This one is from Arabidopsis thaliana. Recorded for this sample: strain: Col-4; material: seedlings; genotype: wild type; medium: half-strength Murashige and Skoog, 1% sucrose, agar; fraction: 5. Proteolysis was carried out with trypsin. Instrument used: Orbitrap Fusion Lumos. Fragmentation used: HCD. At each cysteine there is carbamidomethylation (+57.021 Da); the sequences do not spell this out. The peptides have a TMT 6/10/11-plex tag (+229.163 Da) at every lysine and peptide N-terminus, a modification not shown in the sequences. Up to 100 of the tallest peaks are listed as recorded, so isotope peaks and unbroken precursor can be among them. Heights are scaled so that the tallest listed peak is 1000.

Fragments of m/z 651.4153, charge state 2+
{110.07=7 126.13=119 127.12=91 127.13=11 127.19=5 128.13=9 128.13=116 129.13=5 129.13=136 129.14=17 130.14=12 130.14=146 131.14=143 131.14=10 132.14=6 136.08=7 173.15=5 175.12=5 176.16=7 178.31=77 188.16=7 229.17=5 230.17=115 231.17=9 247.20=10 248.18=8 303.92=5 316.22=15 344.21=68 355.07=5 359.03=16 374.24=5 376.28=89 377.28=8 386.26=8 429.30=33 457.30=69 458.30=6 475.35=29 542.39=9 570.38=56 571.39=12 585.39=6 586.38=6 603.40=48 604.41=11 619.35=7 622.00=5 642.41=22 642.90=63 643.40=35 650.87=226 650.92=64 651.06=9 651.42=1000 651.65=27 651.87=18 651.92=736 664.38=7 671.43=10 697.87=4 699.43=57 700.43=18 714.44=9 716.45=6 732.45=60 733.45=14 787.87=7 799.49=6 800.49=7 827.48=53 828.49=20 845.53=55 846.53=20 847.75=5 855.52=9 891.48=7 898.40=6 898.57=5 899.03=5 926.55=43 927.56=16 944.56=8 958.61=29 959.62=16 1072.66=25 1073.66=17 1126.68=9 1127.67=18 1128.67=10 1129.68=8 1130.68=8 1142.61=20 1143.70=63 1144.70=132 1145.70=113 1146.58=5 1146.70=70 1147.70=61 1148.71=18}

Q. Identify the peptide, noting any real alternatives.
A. NLLEQVK [secure]

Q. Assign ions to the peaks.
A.
651.42 precursor^2
651.92 precursor^2 isotope
130.14 tag reporter
131.14 tag reporter
129.13 tag reporter
126.13 tag reporter
128.13 tag reporter
230.17 tag ion
127.12 tag reporter
376.28 y_1
457.30 b_2
344.21 b_1
642.90 precursor-NH3^2
732.45 y_4
699.43 b_4
570.38 b_3
845.53 y_5
827.48 b_5
603.40 y_3
926.55 b_6
643.40 precursor-NH3^2 isotope
429.30 a_2
475.35 y_2
958.61 y_6
642.41 precursor-H2O^2
846.53 y_5 isotope
828.49 b_5 isotope
700.43 b_4 isotope
129.14 tag reporter
927.56 b_6 isotope
959.62 y_6 isotope
316.22 a_1
733.45 y_4 isotope
130.14 tag reporter
571.39 b_3 isotope
127.13 tag reporter
604.41 y_3 isotope
671.43 a_4
131.14 tag reporter
231.17 tag ion isotope
128.13 tag reporter
542.39 a_3
714.44 y_4-H2O
377.28 y_1 isotope
458.30 b_2 isotope
132.14 tag reporter isotope
586.38 y_3-NH3
799.49 a_5
585.39 y_3-H2O
129.13 tag reporter

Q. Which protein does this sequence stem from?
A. Tyrosine--tRNA ligase 2, cytoplasmic (At1g28350, F4HWL4), residues 736 to 742; number of other genes with the same peptide: 3.

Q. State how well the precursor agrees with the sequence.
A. Theoretical m/z = 651.4133, thus error = +3.1 ppm.

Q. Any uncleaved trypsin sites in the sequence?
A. No missed cleavages.